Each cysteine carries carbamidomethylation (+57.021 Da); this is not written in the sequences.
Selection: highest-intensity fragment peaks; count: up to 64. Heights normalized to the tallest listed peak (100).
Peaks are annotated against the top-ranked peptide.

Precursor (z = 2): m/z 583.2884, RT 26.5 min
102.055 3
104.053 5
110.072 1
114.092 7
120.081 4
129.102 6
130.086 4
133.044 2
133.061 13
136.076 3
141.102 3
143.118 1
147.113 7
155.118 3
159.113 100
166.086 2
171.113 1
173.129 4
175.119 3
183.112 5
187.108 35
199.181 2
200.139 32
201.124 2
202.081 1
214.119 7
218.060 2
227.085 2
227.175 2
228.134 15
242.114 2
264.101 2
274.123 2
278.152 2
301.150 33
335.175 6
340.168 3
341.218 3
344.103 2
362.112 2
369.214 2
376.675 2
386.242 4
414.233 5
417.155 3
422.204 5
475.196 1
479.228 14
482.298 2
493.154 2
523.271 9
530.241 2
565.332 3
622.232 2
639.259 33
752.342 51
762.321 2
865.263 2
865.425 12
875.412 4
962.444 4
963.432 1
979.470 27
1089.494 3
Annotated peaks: y1 +K = 147.113, y2 +M = 278.152, y3 +G = 335.175, y4 +S = 422.204, y5 +G = 479.228, y6 +C = 639.259, y7 +I = 752.342, y7++ = 376.675, y8 +I = 865.425, y9 +N = 979.470, b2 +SV = 187.108, b3 +N = 301.150, b4 +I = 414.233, y1-H2O = 129.102, y1-NH3 = 130.086, y6-NH3 = 622.232, y9-NH3 = 962.444, a2 = 159.113, a4 = 386.242, int II-CO = 199.181, int NI-CO = 200.139, int GSG = 202.081, int VN = 214.119, int CG = 218.060, int II = 227.175, int NI = 228.134, int IC = 274.123, int NII = 341.218, int CGSG = 362.112, M immonium = 104.053, C(cam) immonium = 133.044
Proposed peptides:
1. SVNIICGSGMK - confident
Elemental formula: C47H84N14O16S2
Monoisotopic mass: 1164.5631 Da
Mass error: -0.7 ppm
Matched intensity: 81%
Bond coverage: 9 of 10
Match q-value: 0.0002
Specificity: one end was not made by the enzyme

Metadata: Enzyme used for proteolysis: trypsin. Peptides were fragmented with HCD and the spectra were recorded on Q Exactive HF.